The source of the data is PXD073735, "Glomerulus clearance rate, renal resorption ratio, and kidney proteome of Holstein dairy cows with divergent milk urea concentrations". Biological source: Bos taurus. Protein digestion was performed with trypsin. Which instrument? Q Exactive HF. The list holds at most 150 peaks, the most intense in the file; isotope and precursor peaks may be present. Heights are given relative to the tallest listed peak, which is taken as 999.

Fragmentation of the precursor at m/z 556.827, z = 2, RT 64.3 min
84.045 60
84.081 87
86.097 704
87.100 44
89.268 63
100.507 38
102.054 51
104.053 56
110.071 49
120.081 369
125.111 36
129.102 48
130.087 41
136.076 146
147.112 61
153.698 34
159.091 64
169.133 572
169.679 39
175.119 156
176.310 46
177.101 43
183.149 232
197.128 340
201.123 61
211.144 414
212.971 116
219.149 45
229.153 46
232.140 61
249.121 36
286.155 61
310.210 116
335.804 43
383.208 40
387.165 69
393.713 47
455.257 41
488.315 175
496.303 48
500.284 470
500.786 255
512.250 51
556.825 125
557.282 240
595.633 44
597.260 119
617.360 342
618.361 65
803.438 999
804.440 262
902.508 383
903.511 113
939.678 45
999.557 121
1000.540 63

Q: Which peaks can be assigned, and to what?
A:
  84.05 E-H2O immonium
  86.10 L/I immonium
  87.10 L/I immonium isotope
  102.05 E immonium
  159.09 W immonium
  169.13 int. PV-CO
  175.12 y1
  183.15 a2
  197.13 int. PV
  211.14 b2
  286.16 int. VW
  310.21 b3
  383.21 int. PVW
  393.71 y6-NH3²⁺
  488.32 y4
  500.28 y8²⁺
  500.79 y8²⁺ isotope
  512.25 int. PVWE
  556.83 precursor²⁺
  617.36 y5
  618.36 y5 isotope
  803.44 y6
  804.44 y6 isotope
  902.51 y7
  903.51 y7 isotope
  999.56 y8

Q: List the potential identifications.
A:
1. LPVWETIVR	firm

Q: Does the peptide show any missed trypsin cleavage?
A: Count: 0.